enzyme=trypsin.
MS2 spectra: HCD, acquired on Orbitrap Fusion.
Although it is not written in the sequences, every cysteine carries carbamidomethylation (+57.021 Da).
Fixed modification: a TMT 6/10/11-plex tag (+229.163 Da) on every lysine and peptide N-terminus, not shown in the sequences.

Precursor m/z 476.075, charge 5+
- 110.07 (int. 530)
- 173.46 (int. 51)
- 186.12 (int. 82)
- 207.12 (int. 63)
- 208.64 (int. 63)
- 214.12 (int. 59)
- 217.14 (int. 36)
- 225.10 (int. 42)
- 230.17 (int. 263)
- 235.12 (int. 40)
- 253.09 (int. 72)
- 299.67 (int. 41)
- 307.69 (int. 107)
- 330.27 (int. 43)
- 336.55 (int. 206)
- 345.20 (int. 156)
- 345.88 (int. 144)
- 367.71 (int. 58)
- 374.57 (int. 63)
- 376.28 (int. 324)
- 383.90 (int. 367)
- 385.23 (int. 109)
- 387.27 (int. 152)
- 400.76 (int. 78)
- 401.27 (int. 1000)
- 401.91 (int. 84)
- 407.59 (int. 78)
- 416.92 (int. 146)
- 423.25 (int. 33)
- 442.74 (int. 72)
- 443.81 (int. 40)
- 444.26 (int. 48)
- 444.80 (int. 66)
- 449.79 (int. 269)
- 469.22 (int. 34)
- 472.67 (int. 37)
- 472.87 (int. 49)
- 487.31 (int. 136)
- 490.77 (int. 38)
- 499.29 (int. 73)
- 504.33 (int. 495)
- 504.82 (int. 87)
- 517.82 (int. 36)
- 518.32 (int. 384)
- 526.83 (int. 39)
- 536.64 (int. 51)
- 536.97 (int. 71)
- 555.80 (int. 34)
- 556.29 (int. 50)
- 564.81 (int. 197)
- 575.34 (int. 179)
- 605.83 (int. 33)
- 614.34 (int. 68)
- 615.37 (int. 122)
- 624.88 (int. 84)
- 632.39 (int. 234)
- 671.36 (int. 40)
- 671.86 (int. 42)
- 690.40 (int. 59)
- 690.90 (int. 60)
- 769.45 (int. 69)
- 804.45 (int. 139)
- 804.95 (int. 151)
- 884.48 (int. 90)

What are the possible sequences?
* DVKPHNVMIDHQQK	firm, 99%

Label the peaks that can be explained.
b3^2 = 401.27, imm H = 110.07, y2 = 504.33, b5^2 = 518.32, b6^3 = 383.90, y1 = 376.28, b4^2 = 449.79, intact tag = 230.17, y3 = 632.39, y7^2 = 564.81, b6^2 = 575.34, b1 = 345.20, b10^2 isotope = 804.95, b7^3 = 416.92, b5^3 = 345.88, b10^2 = 804.45, y2-NH3 = 487.31, y3-NH3 = 615.37, y4^2 = 385.23, y5 = 884.48, b7^2 = 624.88, int NV-CO = 186.12, y6^2 = 499.29, int DH = 253.09, y5^2 = 442.74, b10^3 isotope = 536.97, y4 = 769.45, y8^2 = 614.34, int PH-CO = 207.12, b8^2 isotope = 690.90, b8^2 = 690.40, int NV = 214.12, b10^3 = 536.64, y7-NH3^2 = 556.29, parent-NH3^5 isotope = 472.87, b2 = 444.26, int DH-CO = 225.10, y9^2 isotope = 671.86, int PH = 235.12, y9^2 = 671.36, y6-NH3^2 = 490.77, parent-NH3^5 = 472.67, y7-H2O^2 = 555.80, y8-NH3^2 = 605.83

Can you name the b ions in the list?
b1, b2, b3, b4, b5, b6, b7, b8 and b10.